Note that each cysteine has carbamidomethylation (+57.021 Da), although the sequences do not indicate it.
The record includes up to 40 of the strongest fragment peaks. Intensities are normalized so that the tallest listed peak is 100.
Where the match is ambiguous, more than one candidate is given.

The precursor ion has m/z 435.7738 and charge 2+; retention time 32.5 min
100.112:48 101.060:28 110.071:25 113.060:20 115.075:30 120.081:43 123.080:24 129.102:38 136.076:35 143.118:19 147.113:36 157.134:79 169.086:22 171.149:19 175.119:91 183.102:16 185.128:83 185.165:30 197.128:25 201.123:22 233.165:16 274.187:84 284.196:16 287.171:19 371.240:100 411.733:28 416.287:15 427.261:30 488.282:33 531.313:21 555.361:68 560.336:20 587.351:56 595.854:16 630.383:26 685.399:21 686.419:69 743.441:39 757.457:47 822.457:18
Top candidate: IAVVVDVR (confidence 0.99)
Monoisotopic mass: 869.5335 Da | Error: -0.5 ppm | Matched intensity: 40% | Bonds covered: 6 of 7 | Observed mass: 869.533 Da | Residues the ladder does not order: V5-D6
Peak labels: 157.13 (a2); 175.12 (y1); 185.13 (b2); 274.19 (y2); 284.20 (b3); 427.26 (precursor-NH3^2+); 488.28 (y4); 587.35 (y5); 686.42 (y6); 757.46 (y7)

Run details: The enzyme used for digestion was trypsin. Instrument = Orbitrap Exploris 480; fragmentation = HCD.